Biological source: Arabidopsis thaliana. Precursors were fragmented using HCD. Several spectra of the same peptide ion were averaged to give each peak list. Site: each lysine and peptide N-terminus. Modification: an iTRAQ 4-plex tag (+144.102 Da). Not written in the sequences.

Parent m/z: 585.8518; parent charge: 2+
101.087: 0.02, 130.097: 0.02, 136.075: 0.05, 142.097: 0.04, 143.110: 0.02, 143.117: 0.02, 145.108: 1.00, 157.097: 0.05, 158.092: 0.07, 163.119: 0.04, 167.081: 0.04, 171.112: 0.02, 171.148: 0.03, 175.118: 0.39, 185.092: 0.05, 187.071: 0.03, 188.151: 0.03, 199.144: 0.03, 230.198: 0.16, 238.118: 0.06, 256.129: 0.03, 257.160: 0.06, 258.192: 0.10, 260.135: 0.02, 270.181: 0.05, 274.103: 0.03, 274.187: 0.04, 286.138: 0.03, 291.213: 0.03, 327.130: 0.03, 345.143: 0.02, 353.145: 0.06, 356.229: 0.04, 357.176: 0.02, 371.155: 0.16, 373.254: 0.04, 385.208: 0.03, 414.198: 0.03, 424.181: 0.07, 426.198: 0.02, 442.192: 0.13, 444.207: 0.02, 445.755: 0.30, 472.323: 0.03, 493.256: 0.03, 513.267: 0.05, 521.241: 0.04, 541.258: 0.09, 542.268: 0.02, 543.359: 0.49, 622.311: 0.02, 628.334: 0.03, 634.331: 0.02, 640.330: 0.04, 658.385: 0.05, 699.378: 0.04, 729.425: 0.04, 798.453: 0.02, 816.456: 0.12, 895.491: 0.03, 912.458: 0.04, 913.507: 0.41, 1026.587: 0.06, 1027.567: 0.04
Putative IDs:
  LPSADAVVVR (confident)
Mods: only the fixed ones; Calculated mass: 1169.6890 Da; Explained intensity: 77%; Bonds covered: 9 of 9
What each peak is: 145.108 [tag ion] | 543.359 [y5] | 913.507 [y9] | 175.118 [y1] | 230.198 [a1] | 371.155 [int(PSAD)] | 442.192 [int(PSADA)] | 816.456 [y8] | 258.192 [b1] | 541.258 [int(PSADAV)] | 158.092 [y1-NH3] | 257.160 [y2-NH3] | 238.118 [int(PSA-H2O)] | 185.092 [int(PS)] | 658.385 [y6] | 157.097 [int(PS-CO)] | 270.181 [int(AVV)] | 699.378 [b6] | 167.081 [int(PS-H2O)] | 356.229 [y3-NH3] | 373.254 [y3] | 274.187 [y2] | 729.425 [y7] | 199.144 [int(VV)] | 895.491 [y9-H2O] | 171.148 [int(VV-CO)] | 472.323 [y4] | 256.129 [int(PSA)] | 286.138 [int(DAV)] | 187.071 [int(AD)] | 274.103 [int(SAD)] | 385.208 [int(DAVV)] | 357.176 [int(ADAV)] | 798.453 [b7] | 143.117 [int(AV-CO)] | 345.143 [int(SADA)] | 542.268 [int(PSADAV) iso1] | 171.112 [int(AV)]